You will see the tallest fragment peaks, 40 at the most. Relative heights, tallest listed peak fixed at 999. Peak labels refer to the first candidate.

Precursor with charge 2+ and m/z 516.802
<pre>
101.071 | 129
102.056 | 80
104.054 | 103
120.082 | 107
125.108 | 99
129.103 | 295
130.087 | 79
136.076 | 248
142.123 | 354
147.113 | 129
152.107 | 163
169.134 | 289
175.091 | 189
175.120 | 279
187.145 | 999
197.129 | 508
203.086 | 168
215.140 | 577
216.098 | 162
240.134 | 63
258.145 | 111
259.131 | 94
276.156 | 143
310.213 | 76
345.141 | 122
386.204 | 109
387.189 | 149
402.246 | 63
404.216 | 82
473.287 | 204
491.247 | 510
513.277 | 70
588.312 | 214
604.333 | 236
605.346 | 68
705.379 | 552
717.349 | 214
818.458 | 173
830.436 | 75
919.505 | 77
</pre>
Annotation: 147.113 (y1), 276.156 (y2), 404.216 (y3), 491.247 (y4), 604.333 (y5), 705.379 (y6), 818.458 (y7), 919.505 (y8), 215.140 (b2), 129.103 (y1-H2O), 130.087 (y1-NH3), 258.145 (y2-H2O), 259.131 (y2-NH3), 386.204 (y3-H2O), 387.189 (y3-NH3), 197.129 (b2-H2O), 310.213 (b3-H2O), 187.145 (a2), 216.098 (int. SQ), 345.141 (int. SQE), 101.071 (imm Q), 102.056 (imm E)
Possible sequences:
- LTITISQEK - confident
PTMs: none
Elemental formula: C45H81N11O16
Bonds covered: 8 of 8
Neutral mass: 1031.589 Da
Stretches of unproven order: none

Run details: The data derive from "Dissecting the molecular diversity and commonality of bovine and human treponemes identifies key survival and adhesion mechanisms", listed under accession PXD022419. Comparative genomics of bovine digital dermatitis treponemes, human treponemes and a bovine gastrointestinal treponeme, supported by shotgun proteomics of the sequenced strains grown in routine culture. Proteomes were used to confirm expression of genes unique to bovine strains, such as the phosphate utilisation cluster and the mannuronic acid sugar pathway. Recorded for this sample: material: cell pellet. Digestion enzyme: trypsin. The mass spectrometer was Q Exactive.